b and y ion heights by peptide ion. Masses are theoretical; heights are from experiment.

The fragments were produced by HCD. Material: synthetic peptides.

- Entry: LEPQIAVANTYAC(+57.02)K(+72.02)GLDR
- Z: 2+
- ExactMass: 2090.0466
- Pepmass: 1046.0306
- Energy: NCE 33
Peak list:
(175.119, 1.00) y1
(243.134, 0.24) b2
(290.146, 0.13) y2
(460.251, 0.44) y4
(468.245, 0.35) b4
(581.329, 0.16) b5
(652.366, 0.20) b6
(660.367, 0.14) y5

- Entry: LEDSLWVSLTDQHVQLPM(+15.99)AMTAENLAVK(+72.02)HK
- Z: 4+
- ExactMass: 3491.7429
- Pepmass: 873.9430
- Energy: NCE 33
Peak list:
(147.113, 0.25) y1
(243.134, 0.95) b2
(284.172, 0.52) y2
(358.161, 0.38) b3
(445.193, 0.55) b4
(484.288, 0.86) y3
(505.785, 0.08) y8^2+
(558.277, 0.14) b5
(583.356, 0.38) y4
(591.828, 0.07) y10^2+
(654.393, 0.66) y5
(657.348, 0.12) y11^2+
(744.356, 0.30) b6
(767.477, 0.23) y6
(812.404, 0.17) b14^2+
(814.910, 0.50) y14^2+
(871.452, 0.20) y15^2+
(881.520, 0.55) y7
(935.482, 0.16) y16^2+
(1010.563, 0.48) y8
(1055.020, 0.08) b18^2+
(1081.600, 0.58) y9
(1182.648, 1.00) y10
(1313.688, 0.35) y11
(1325.670, 0.36) y23^2+
(1384.725, 0.40) y12
(1623.801, 0.14) b14
(1628.813, 0.34) y14
(1741.898, 0.08) y15

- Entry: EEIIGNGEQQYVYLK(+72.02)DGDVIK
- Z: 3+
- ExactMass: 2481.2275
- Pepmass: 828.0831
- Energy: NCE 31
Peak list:
(147.113, 0.67) y1
(259.092, 0.73) b2
(260.197, 0.25) y2
(359.265, 0.08) y3
(372.177, 0.68) b3
(423.732, 0.03) y7^2+
(474.292, 0.04) y4
(480.274, 0.14) y8^2+
(485.261, 0.38) b4
(531.314, 0.55) y5
(542.282, 0.08) b5
(561.806, 0.06) y9^2+
(646.341, 0.41) y6
(656.325, 0.07) b6
(713.346, 0.02) b7
(842.389, 0.07) b8
(846.457, 0.70) y7
(959.541, 0.52) y8
(970.448, 0.13) b9
(1056.036, 0.03) y18^2+
(1062.492, 0.01) b18^2+
(1098.506, 0.12) b10
(1122.604, 1.00) y9
(1221.672, 0.23) y10
(1261.570, 0.20) b11
(1360.638, 0.05) b12
(1384.736, 0.10) y11
(1512.794, 0.02) y12
(1769.896, 0.01) y14

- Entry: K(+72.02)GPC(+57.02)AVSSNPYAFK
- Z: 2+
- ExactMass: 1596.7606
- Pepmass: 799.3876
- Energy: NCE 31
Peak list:
(147.113, 1.00) y1
(258.145, 0.25) b2
(294.181, 0.23) y2
(355.198, 0.06) b3
(365.218, 0.17) y3
(457.224, 0.05) y8^2+
(515.228, 0.01) b4
(528.282, 0.13) y4
(542.277, 0.01) y10^2+
(625.334, 0.24) y5
(652.801, 0.02) b12^2+
(699.330, 0.24) y13^2+
(739.377, 0.19) y6
(826.409, 0.10) y7
(859.398, 0.01) b8
(913.441, 0.39) y8
(973.441, 0.02) b9
(1012.510, 0.22) y9
(1083.547, 0.19) y10
(1397.652, 0.11) y13